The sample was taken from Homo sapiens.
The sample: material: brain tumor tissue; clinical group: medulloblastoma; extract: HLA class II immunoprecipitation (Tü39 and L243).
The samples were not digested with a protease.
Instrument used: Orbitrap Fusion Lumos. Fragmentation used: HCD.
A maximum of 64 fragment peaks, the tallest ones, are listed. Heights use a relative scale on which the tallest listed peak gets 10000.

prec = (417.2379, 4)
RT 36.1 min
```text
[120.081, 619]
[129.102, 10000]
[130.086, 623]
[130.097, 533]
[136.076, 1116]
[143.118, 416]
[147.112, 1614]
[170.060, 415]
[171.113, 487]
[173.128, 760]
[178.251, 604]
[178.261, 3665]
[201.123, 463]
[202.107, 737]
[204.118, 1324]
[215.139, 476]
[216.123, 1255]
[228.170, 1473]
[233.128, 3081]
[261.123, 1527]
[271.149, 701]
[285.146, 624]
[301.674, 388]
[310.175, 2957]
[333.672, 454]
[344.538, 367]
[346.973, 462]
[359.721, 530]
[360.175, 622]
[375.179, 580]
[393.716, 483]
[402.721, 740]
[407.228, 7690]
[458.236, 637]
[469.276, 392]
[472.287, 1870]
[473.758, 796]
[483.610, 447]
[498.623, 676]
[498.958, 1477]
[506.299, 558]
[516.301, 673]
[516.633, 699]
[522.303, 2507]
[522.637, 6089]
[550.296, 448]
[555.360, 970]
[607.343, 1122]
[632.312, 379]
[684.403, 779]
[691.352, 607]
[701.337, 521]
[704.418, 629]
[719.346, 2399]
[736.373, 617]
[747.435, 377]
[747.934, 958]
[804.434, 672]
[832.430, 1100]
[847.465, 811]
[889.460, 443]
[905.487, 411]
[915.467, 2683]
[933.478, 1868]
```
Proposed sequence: VKPTYRNSITVPYK (high, 99%)
Chemical formula: C77H124N20O21
Theoretical neutral mass: 1664.9250 Da
Precursor mass error: -1.5 ppm
Share of listed intensity explained: 39%
Protein: Transcriptional activator protein Pur-alpha (PURA, Q00577)
Protein positions: 249-262
Organism: Homo sapiens
Annotation: {"129.10": "y1-H2O", "130.09": "y1-NH3", "136.08": "imm Y", "147.11": "y1", "204.12": "y3 2+", "228.17": "b2", "310.18": "y2", "407.23": "y3", "473.76": "b8 2+", "506.30": "y4", "607.34": "y5", "632.31": "int PTYRN", "719.35": "int PTYRNS"}